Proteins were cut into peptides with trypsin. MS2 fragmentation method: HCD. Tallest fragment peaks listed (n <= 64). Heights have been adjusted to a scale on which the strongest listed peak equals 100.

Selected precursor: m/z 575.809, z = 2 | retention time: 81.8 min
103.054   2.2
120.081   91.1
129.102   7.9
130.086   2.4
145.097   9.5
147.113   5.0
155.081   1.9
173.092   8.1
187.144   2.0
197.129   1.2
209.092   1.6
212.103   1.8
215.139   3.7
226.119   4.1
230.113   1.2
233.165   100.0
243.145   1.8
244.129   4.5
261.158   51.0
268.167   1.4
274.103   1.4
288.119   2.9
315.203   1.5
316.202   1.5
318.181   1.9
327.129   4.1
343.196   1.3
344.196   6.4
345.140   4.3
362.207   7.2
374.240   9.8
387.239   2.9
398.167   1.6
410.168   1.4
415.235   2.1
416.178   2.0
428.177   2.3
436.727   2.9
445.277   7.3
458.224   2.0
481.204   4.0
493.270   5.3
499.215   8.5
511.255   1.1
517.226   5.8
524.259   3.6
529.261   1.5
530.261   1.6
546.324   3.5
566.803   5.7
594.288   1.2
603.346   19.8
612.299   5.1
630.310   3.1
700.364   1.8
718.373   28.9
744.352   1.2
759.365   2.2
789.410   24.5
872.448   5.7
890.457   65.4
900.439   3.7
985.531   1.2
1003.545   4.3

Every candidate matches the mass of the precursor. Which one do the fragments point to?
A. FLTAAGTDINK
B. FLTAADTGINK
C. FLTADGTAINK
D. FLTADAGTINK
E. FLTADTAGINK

FLTADGTAINK, option C.

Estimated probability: 99%
Assignments: 233.17 a2; 120.08 Imm-F; 890.46 b9; 261.16 b2; 718.37 y7; 789.41 y8; 603.35 y6; 374.24 y3; 145.10 int(TA-CO); 173.09 int(TA); 129.10 y1-H2O; 445.28 y4; 362.21 b3; 344.20 b3-H2O; 872.45 b9-H2O; 566.80 precursor-H2O²⁺; 493.27 y10-H2O²⁺; 147.11 y1; 244.13 y2-NH3; 345.14 int(TADG); 1003.55 y10; 215.14 int(LT); 546.32 y5; 288.12 int(TAD); 436.73 y9-H2O²⁺; 130.09 y1-NH3; 759.37 b8-H2O; 415.24 b4-H2O; 187.14 int(LT-CO); 155.08 int(TA-H2O); 212.10 int(GTA-H2O); 243.15 y2-H2O; 700.36 y7-H2O; 530.26 b5-H2O; 274.10 int(DGT); 343.20 int(GTAI); 985.53 y10-H2O; 230.11 int(GTA); 197.13 int(LT-H2O)